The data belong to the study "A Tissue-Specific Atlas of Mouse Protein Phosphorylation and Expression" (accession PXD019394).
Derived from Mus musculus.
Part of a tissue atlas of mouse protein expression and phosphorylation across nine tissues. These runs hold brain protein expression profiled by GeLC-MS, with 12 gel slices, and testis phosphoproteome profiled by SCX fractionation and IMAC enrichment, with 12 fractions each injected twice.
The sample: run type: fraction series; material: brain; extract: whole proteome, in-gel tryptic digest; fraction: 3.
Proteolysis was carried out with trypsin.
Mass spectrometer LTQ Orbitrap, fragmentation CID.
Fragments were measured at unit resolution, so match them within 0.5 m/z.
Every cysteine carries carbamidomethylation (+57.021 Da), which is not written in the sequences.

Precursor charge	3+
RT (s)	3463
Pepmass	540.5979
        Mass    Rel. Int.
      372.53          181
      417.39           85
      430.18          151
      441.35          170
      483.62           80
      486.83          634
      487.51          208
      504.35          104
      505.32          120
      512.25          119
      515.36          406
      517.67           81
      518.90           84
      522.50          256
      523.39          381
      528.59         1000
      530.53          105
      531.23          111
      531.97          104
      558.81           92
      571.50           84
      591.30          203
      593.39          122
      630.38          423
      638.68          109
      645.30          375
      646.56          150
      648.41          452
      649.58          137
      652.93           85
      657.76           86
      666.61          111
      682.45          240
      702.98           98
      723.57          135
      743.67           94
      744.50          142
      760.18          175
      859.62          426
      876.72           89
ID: HCSLFVDLGSSELR
ID confidence: 99%
Modifications: only the fixed ones; Monoisotopic mass: 1618.7773 Da; Intensity explained: 39%; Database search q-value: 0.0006; Protein: Dedicator of cytokinesis protein 4 (Dock4, P59764); Protein's organism: Mus musculus; Order not shown by the fragments: H1-F5, E12-L13
Fragment matches: y3+ (417.39); y4+ (504.35); y5+ (591.30); y6+ (648.41); b5+ (645.30); b6+ (744.50); b7+ (859.62); b8++ (486.83); b9++ (515.36); b10++ (558.81); b13++ (723.57); y6+ isotope (649.58)